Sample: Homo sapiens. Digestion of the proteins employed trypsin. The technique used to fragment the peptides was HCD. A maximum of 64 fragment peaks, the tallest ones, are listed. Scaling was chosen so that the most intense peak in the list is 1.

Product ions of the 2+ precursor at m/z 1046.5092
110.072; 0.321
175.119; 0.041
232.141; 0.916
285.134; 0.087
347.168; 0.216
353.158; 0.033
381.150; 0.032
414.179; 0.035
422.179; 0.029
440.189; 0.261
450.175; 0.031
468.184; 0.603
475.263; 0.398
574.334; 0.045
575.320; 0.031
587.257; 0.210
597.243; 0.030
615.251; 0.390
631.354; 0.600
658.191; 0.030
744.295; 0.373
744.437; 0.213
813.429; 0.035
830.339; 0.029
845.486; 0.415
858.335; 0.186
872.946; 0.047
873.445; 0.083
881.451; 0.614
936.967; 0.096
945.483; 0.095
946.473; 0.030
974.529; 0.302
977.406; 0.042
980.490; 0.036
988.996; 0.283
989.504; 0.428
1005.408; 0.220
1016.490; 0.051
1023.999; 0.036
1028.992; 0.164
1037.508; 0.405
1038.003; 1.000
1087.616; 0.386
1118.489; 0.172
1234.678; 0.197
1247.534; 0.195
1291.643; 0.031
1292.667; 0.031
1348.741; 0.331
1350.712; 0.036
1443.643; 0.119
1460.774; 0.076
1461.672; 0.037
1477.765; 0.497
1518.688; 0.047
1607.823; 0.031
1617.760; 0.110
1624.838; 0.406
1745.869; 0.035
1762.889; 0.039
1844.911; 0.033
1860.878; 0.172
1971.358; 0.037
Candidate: DSQHFENFLETIGVKDGR
Confidence: 0.99
PTMs: none
Formula: C91H138N26O31
Calculated mass: 2091.0021 Da
Precursor mass error: +0.8 ppm
Share of listed intensity explained: 91%
Source protein: Cerebral cavernous malformations 2 protein (CCM2, Q9BSQ5)
Taxon: Homo sapiens
Observed mass: 2091.004 Da
Residues the ladder does not order: none
Marked peaks:
110.072; 0.321 imm(H)
175.119; 0.041 y1+
232.141; 0.916 y2+
285.134; 0.087 internal HF
347.168; 0.216 y3+
353.158; 0.033 internal SQH
381.150; 0.032 ?
414.179; 0.035 internal HFE
422.179; 0.029 ?
440.189; 0.261 a4+
450.175; 0.031 b4-H2O+
468.184; 0.603 b4+
475.263; 0.398 y4+
574.334; 0.045 y5+
575.320; 0.031 ?
587.257; 0.210 a5+
597.243; 0.030 b5-H2O+
615.251; 0.390 b5+
631.354; 0.600 y6+
658.191; 0.030 ?
744.295; 0.373 b6+
744.437; 0.213 y7+
813.429; 0.035 ?
830.339; 0.029 a7+
845.486; 0.415 y8+
858.335; 0.186 b7+
872.946; 0.047 y15-NH3++
873.445; 0.083 y15-NH3++ M+1
881.451; 0.614 y15++
936.967; 0.096 y16-NH3++
945.483; 0.095 y16++
946.473; 0.030 ?
974.529; 0.302 y9+
977.406; 0.042 ?
980.490; 0.036 y17-NH3++
988.996; 0.283 y17++
989.504; 0.428 y17++ M+1
1005.408; 0.220 b8+
1016.490; 0.051 ?
1023.999; 0.036 ?
1028.992; 0.164 ?
1037.508; 0.405 precursor-H2O++
1038.003; 1.000 precursor-NH3++
1087.616; 0.386 y10+
1118.489; 0.172 b9+
1234.678; 0.197 y11+
1247.534; 0.195 b10+
1291.643; 0.031 ?
1292.667; 0.031 ?
1348.741; 0.331 ?
1350.712; 0.036 ?
1443.643; 0.119 b12-H2O+
1460.774; 0.076 ?
1461.672; 0.037 b12+
1477.765; 0.497 y13+
1518.688; 0.047 b13+
1607.823; 0.031 y14-NH3+
1617.760; 0.110 b14+
1624.838; 0.406 y14+
1745.869; 0.035 b15+
1762.889; 0.039 ?
1844.911; 0.033 ?
1860.878; 0.172 b16+
1971.358; 0.037 ?